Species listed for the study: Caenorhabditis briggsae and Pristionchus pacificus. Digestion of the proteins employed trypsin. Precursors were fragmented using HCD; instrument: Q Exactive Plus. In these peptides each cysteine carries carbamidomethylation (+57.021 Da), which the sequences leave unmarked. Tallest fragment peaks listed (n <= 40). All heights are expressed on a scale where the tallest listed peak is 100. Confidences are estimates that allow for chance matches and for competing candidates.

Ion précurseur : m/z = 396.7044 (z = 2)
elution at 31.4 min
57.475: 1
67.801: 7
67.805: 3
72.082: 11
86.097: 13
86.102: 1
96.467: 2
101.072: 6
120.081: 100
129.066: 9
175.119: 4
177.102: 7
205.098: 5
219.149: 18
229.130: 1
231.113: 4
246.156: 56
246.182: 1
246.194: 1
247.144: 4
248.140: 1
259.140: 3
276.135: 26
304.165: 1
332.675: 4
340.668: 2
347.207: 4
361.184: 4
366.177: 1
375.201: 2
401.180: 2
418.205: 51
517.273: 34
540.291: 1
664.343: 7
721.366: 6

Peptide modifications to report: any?
No, none.

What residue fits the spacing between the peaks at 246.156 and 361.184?
The gap is 115.028, which matches aspartate (D), residue mass 115.027.

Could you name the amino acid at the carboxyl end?
R = arginine.

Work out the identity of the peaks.
175.119 -> y(1) +R | 246.156 -> y(2) +A | 361.184 -> y(3) +D | 418.205 -> y(4) +G | 517.273 -> y(5) +V | 259.140 -> y(5)²⁺ | 664.343 -> y(6) +F | 332.675 -> y(6)²⁺ | 721.366 -> y(7) +G | 129.066 -> b(2) +AG | 276.135 -> b(3) +F | 375.201 -> b(4) +V | 229.130 -> y(2)-NH3 | 401.180 -> y(4)-NH3 | 101.072 -> a(2) | 248.140 -> a(3) | 347.207 -> a(4) | 177.102 -> int GF-CO | 205.098 -> int GF | 219.149 -> int FV-CO | 247.144 -> int FV | 304.165 -> int GFV | 72.082 -> imm(V) | 120.081 -> imm(F)

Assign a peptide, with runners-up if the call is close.
AGFVGDAR
Est. probability: 0.99